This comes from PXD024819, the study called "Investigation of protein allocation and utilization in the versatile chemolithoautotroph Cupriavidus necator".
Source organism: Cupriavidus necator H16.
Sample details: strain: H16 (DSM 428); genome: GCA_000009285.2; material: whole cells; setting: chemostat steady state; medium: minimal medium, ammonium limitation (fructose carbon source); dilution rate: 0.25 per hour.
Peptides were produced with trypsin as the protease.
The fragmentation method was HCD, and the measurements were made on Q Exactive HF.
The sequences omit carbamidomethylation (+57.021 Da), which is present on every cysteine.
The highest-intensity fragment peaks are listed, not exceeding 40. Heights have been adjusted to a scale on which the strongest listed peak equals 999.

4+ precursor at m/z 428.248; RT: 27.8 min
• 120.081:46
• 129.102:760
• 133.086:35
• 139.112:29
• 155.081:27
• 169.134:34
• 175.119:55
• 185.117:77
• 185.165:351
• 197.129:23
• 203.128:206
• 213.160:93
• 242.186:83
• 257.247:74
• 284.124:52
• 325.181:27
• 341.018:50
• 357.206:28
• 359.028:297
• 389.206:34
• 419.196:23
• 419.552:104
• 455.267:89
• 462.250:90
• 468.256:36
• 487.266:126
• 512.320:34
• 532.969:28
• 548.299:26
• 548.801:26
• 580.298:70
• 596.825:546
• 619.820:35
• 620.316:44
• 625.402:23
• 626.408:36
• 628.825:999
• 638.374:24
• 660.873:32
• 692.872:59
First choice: IVLKPGEPVEVAM[Oxidation]RR - firm
Formula: C75H132N22O21S
Backbone bonds with an ion: 8 of 14
From protein: Small ribosomal subunit protein bS21 (rpsU, Q0K8I8)
Protein's organism: Cupriavidus necator
Observed mass: 1708.963 Da
Residues the ladder does not order: G6-E7, P8-V9, E10-R14
Identified fragments: 628.825 (y11++); 596.825 (y11-CH4SO++); 185.165 (a2); 487.266 (y8++); 419.552 (y11+++); 213.160 (b2); 462.250 (y12+++); 455.267 (y8-CH4SO++); 242.186 (int LK); 580.298 (y10++); 692.872 (y12++); 175.119 (y1); 284.124 (int PGE); 620.316 (y11-NH3++); 619.820 (y11-H2O++); 169.134 (int PV-CO); 389.206 (y6++); 660.873 (y12-CH4SO++); 532.969 (y14+++); 357.206 (y6-CH4SO++); 325.181 (y8+++); 155.081 (int PG); 548.801 (y10-CH4SO++ isotope); 548.299 (y10-CH4SO++); 197.129 (int PV)